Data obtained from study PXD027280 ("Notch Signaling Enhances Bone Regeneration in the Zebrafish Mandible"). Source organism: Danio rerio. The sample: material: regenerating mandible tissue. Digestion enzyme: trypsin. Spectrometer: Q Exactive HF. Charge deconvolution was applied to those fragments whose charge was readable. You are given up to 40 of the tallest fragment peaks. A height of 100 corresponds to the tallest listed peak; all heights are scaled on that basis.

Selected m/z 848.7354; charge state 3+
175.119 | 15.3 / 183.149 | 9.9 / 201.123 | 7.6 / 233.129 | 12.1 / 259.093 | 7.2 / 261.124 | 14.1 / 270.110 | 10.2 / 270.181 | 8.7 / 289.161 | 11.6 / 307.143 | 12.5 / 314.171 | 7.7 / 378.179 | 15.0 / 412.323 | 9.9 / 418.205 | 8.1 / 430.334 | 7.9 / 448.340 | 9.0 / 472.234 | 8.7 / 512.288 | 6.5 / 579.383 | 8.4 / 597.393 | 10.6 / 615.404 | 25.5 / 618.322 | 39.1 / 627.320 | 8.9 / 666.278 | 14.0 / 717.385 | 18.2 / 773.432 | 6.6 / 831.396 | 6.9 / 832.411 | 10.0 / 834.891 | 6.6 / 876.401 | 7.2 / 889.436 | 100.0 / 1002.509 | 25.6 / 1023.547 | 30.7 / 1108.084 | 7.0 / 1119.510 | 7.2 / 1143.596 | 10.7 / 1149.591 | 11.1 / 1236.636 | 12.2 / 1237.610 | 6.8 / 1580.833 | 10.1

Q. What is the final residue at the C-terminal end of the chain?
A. Arginine, R.

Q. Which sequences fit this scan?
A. EEPYFPLPDGYSFIGDVSLENR
Estimated probability: 0.99

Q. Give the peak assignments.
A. 175.119 (y1+) | 201.123 (int SL) | 233.129 (int PY-CO) | 259.093 (b2+) | 261.124 (int PY) | 270.110 (int PDG) | 289.161 (y2+) | 418.205 (y3+) | 618.322 (y5+) | 666.278 (b5+) | 717.385 (y6+) | 832.411 (y7+) | 834.891 (y15++) | 876.401 (b7+) | 889.436 (y8+) | 1002.509 (y9+) | 1149.591 (y10+) | 1236.636 (y11+)

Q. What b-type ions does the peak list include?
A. b2, b5 and b7.

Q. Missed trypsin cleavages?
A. There are none.

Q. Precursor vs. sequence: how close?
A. The mass error is -0.5 ppm, as the calculated m/z is 848.7358.

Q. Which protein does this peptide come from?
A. Heterogeneous nuclear ribonucleoprotein U-like 1 (hnrnpul1, Q6NUT5), residues 377 to 398.